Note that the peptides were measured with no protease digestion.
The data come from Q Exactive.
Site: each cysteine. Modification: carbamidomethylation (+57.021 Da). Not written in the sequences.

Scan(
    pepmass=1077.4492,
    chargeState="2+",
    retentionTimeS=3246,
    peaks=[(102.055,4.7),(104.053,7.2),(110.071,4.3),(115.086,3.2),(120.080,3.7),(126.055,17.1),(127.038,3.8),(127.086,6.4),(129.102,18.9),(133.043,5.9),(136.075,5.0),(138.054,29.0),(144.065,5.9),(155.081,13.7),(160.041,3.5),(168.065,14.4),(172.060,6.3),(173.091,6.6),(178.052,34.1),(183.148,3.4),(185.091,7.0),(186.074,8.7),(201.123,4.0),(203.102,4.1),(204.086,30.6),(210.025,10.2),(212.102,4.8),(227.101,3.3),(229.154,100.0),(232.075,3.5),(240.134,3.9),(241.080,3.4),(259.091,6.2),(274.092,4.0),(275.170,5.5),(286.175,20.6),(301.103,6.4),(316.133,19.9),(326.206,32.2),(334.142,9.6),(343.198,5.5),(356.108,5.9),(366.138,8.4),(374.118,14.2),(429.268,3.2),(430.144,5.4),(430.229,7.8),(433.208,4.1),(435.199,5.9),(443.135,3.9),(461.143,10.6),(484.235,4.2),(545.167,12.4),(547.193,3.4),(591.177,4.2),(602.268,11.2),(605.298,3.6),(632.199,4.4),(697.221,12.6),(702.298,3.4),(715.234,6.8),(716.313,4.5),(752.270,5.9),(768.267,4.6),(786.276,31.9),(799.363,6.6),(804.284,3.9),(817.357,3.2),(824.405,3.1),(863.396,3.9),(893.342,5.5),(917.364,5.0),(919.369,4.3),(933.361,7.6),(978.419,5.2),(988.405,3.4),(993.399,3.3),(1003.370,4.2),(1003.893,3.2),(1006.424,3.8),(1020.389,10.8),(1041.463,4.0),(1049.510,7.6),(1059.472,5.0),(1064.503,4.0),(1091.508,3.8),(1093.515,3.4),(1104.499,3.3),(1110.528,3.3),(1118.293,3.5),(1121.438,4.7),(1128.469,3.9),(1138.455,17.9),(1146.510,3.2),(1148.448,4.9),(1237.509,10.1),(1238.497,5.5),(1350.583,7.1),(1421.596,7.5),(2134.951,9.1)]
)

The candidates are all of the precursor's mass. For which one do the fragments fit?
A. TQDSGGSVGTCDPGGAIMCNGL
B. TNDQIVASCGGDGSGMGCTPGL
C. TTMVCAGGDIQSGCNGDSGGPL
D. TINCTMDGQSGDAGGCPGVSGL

(C)

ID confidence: very high
Marked peaks:
104.053  immonium M
133.043  immonium C(cam)
185.091  b_2-18
203.102  b_2
212.102  internal-GGP
229.154  y_2
286.175  y_3
316.133  b_3-18
334.142  b_3
343.198  y_4
430.229  y_5
433.208  b_4
602.268  y_7
716.313  y_8
893.342  b_9
933.361  y_10
988.405  b_10-18
1003.370  y_11-17
1006.424  b_10
1020.389  y_11
1148.448  y_12